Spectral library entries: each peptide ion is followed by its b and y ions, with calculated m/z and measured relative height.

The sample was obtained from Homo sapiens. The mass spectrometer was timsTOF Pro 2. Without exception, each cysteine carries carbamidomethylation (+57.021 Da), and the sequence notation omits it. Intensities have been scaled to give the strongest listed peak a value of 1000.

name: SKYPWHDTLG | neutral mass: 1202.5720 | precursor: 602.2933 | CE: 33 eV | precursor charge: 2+
379.198[686] (b3)|542.257[553] (y5)|728.336[761] (y6)|799.389[333] (b6)|825.389[1000] (y7)
914.416[390] (b7)|988.452[352] (y8)|1015.463[799] (b8)

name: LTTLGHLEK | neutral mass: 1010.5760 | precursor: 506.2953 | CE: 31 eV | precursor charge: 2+
583.320[1000] (y5)|696.404[774] (y6)|797.452[538] (y7)|865.478[538] (b8)|898.499[1000] (y8)

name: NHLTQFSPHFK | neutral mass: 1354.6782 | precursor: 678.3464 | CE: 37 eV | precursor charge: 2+
252.109[1000] (b2)|365.193[615] (b3)|466.241[709] (b4)|528.293[352] (y4)|594.299[472] (b5)
615.325[780] (y5)|741.368[467] (b6)|762.393[368] (y6)|828.400[357] (b7)|890.452[522] (y7)
991.500[478] (y8)|1104.584[346] (y9)|1209.580[379] (b10)

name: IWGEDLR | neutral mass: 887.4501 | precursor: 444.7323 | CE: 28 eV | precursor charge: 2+
288.203[297] (y2)|300.171[189] (b2)|403.230[300] (y3)|532.273[240] (y4)|589.294[1000] (y5)
601.262[117] (b5)|775.373[619] (y6)

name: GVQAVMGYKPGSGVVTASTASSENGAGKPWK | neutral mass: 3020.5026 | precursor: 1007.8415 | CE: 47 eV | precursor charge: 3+
333.192[933] (y2)|356.193[738] (b4)|455.261[618] (b5)|666.831[1000] (y13++)|766.401[859] (b16++)
806.387[429] (b8)|934.482[745] (b9)|1044.521[832] (y22++)|1108.569[973] (y23++)|1160.569[403] (y11)
1231.607[429] (y12)|1332.654[221] (y13)|1419.686[436] (y14)|1430.746[470] (b15)

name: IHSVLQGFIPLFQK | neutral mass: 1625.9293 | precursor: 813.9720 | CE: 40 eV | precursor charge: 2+
251.150[226] (b2)|338.182[594] (b3)|422.240[387] (y3)|437.251[486] (b4)|535.324[245] (y4)
550.335[519] (b5)|632.377[977] (y5)|678.393[674] (b6)|735.415[566] (b7)|882.483[1000] (b8)
892.529[373] (y7)|949.551[500] (y8)|995.567[566] (b9)|1077.609[325] (y9)|1092.620[844] (b10)
1190.693[321] (y10)|1205.704[245] (b11)|1289.762[458] (y11)|1376.794[528] (y12)

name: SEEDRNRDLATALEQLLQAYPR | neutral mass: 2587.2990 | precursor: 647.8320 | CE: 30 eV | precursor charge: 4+
435.235[882] (y3)|634.331[435] (y5)|679.818[1000] (b12++)|736.360[1000] (b13++)|747.415[833] (y6)
864.911[863] (b15++)|921.453[497] (b16++)|929.513[292] (y16++)|977.995[758] (b17++)